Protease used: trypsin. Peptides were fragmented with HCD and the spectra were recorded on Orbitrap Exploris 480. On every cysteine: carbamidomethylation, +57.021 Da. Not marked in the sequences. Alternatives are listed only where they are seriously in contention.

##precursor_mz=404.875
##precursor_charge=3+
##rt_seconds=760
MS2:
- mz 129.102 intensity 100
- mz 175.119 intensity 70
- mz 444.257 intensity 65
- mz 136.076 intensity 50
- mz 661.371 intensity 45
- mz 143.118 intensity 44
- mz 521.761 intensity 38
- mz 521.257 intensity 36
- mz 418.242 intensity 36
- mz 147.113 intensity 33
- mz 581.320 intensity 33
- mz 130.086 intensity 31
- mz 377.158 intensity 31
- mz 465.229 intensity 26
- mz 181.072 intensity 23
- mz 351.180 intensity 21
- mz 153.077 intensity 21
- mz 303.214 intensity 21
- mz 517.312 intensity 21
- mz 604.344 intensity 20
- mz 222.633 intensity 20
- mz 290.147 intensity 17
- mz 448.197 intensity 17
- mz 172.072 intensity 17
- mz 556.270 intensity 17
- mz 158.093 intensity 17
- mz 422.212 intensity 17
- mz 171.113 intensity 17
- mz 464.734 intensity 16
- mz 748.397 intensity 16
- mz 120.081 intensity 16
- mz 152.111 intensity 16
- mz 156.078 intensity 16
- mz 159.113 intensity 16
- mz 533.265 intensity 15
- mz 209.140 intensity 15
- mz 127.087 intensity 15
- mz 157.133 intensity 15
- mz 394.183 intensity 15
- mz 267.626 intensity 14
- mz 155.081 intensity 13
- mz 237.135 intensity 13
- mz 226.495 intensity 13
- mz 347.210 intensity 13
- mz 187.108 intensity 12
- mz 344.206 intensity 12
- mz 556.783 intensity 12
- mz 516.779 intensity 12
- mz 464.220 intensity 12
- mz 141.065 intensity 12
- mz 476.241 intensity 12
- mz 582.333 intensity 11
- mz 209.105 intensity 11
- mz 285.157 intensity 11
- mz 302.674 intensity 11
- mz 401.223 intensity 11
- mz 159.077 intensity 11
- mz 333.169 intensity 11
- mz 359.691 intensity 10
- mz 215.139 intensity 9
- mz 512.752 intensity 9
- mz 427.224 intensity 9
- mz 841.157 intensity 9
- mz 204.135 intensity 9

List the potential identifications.
#1 (carb)-HVNASGSVDRK (0.90)

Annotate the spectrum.
147.113 y1, 303.214 y2, 152.111 y2^2+, 418.242 y3, 517.312 y4, 604.344 y5, 302.674 y5^2+, 661.371 y6, 748.397 y7, 516.779 y10^2+, 181.072 b1, 394.183 b3, 465.229 b4, 129.102 y1-H2O, 130.086 y1-NH3, 377.158 b3-NH3, 448.197 b4-NH3, 267.626 b5-H2O^2+, 153.077 a1, 285.157 int. VNA

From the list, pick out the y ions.
y1, y2, y3, y4, y5, y6, y7 and y10.

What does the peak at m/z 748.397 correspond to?
The ion y7 gives the peak at m/z 748.397; it corresponds to the last 7 residues (SGSVDRK), charge 1+.

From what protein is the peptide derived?
Protein component of the small (40S) ribosomal subunit (RPS19A, A0ABP0B4K1, Sporothrix eucalyptigena), residues 92 to 102; the same sequence is also encoded elsewhere (other genes: 1).